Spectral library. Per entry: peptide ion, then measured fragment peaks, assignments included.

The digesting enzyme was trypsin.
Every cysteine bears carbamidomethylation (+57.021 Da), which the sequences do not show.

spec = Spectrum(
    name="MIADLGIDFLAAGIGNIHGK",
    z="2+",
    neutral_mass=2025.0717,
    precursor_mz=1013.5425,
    peakList={245.126: 2, 300.149: 2, 316.166: (1, "b3+"), 341.189: (4, "y3+"), 341.201: 2, 341.324: 2, 362.201: 2, 455.279: 3, 470.257: 2, 488.221: 2, 489.212: 3, 516.292: 3, 526.304: 2, 544.262: 4, 544.287: (2, "b5+"), 577.310: 1, 601.296: (9, "b6+"), 605.304: 2, 625.335: (6, "y6+"), 696.370: (2, "b7-H2O+"), 698.387: 2, 704.853: 2, 706.390: 2, 713.401: (2, "y14++"), 714.381: (5, "b7+"), 716.376: 2, 720.421: 1, 739.427: 1, 742.386: 1, 742.901: 2, 773.637: 2, 790.927: 2, 795.445: (3, "y8+"), 796.453: 4, 799.944: 2, 829.392: 3, 848.473: 2, 866.484: (2, "y9+"), 868.476: 2, 884.465: 2, 891.981: 2, 905.438: 2, 916.500: 1, 937.522: (1, "y10+"), 938.522: 2, 1015.422: 1, 1050.591: (2, "y11+"), 1074.549: 2, 1089.562: (3, "b10+"), 1482.839: 2, 1483.815: 2, 2026.073: (100, "prec+")}
)
Match probability: 0.99